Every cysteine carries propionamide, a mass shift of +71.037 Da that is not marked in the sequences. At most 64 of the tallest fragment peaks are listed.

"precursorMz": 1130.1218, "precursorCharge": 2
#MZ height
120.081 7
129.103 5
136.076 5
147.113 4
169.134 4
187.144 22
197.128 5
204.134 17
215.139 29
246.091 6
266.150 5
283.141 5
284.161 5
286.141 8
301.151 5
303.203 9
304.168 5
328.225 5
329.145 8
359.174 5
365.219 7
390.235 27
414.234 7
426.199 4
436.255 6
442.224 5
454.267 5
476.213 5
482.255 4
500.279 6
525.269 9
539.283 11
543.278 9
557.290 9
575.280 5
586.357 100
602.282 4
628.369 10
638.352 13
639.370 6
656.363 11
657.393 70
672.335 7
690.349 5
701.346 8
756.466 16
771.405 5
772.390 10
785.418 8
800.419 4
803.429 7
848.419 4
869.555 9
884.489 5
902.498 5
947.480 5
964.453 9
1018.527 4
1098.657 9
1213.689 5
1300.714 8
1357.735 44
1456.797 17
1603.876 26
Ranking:
1. TLIGDGVFVGSDTQLVAPVSVGK [moderate, 65%]
2. TIIGDGVFVGSDTQLVAPVSVGK [very weak, 35%]
Mass alone cannot separate the I and L versions.
Observed mass: 2258.229 Da
Fragment annotation (top candidate): {"147.113": "y1 +K", "204.134": "y2 +G", "303.203": "y3 +V", "390.235": "y4 +S", "586.357": "y6 +PV", "657.393": "y7 +A", "756.466": "y8 +V", "869.555": "y9 +L", "1098.657": "y11 +TQ", "1213.689": "y12 +D", "1300.714": "y13 +S", "1357.735": "y14 +G", "1456.797": "y15 +V", "1603.876": "y16 +F", "215.139": "b2 +TL", "328.225": "b3 +I", "557.290": "b6 +GDG", "656.363": "b7 +V", "803.429": "b8 +F", "902.498": "b9 +V", "129.103": "y1-H2O", "197.128": "b2-H2O", "539.283": "b6-H2O", "638.352": "b7-H2O", "785.418": "b8-H2O", "884.489": "b9-H2O", "187.144": "a2", "628.369": "a7", "266.150": "internal PVS-H2O", "284.161": "internal PVS", "286.141": "internal IGD", "304.168": "internal GVF", "329.145": "internal GDGV", "120.081": "F immonium"}

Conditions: Digest: trypsin. Instrument = Q Exactive.